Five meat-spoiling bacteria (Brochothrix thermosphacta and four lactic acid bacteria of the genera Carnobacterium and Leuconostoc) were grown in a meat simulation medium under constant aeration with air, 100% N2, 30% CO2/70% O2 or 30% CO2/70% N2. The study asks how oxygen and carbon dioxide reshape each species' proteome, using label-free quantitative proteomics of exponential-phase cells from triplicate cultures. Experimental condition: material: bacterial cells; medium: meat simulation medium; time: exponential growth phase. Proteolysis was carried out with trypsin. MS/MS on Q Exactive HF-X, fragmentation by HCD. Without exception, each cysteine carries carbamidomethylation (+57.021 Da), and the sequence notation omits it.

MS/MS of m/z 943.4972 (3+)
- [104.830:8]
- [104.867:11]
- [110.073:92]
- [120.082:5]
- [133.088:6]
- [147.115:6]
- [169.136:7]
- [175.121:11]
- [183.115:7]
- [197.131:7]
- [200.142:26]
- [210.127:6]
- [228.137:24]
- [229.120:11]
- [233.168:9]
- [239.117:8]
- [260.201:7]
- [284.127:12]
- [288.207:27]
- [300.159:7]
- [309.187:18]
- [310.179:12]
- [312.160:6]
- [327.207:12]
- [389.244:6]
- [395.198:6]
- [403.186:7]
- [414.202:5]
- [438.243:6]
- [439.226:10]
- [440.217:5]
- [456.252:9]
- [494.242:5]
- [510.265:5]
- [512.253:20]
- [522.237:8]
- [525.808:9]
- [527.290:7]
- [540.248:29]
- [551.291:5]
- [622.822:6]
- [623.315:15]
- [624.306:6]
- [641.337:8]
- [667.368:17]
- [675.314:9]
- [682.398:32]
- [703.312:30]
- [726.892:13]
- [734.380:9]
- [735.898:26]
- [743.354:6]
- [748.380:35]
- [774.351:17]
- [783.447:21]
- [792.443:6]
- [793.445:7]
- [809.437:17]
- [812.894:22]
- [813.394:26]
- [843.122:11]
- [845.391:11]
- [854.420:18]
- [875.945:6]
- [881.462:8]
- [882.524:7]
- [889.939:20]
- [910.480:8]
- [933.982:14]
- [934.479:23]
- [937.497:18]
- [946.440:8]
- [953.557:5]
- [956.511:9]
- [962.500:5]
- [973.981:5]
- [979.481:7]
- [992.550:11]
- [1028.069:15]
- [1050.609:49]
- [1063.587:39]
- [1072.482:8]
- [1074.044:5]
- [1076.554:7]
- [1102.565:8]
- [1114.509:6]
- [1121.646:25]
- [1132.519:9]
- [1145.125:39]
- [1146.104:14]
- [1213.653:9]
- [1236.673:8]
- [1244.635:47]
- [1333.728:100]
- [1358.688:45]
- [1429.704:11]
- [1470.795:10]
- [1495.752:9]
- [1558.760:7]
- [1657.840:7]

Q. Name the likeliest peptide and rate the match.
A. VSDTHYAATWLLHPDAPAVTPPAEIR (confidence 99%)

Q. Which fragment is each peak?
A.
mz,ion
175.121,y1
288.207,y2
682.398,y6
783.447,y7
882.524,y8
953.557,y9
1050.609,y10
525.808,y10²⁺
1121.646,y11
1236.673,y12
1333.728,y13
667.368,y13²⁺
1470.795,y14
735.898,y14²⁺
792.443,y15²⁺
992.550,y18²⁺
1028.069,y19²⁺
1063.587,y20²⁺
1145.125,y21²⁺
1213.653,y22²⁺
843.122,y23³⁺
881.462,y24³⁺
403.186,b4
540.248,b5
703.312,b6
774.351,b7
845.391,b8
946.440,b9
1132.519,b10
1358.688,b12
1495.752,b13
748.380,b13²⁺
854.420,b15²⁺
889.939,b16²⁺
973.981,b18²⁺
1074.044,b20²⁺
726.892,y14-H2O²⁺
284.127,b3-H2O
522.237,b5-H2O
1114.509,b10-H2O
512.253,a5
937.497,prec-H2O³⁺
239.117,internal TH
395.198,internal PPAE
551.291,internal PDAPAV
110.073,immonium H
Likely interfering peptide: QVVEANPANMEEALEIK, 2+, precursor 942.98. Ions: y1 147.115, b2 228.137, y2 260.201, b3 327.207, y3 389.244, b4 456.252, b5 527.290, b6 641.337, y8 962.500, y11 1244.635, y14 1558.760, y15 1657.840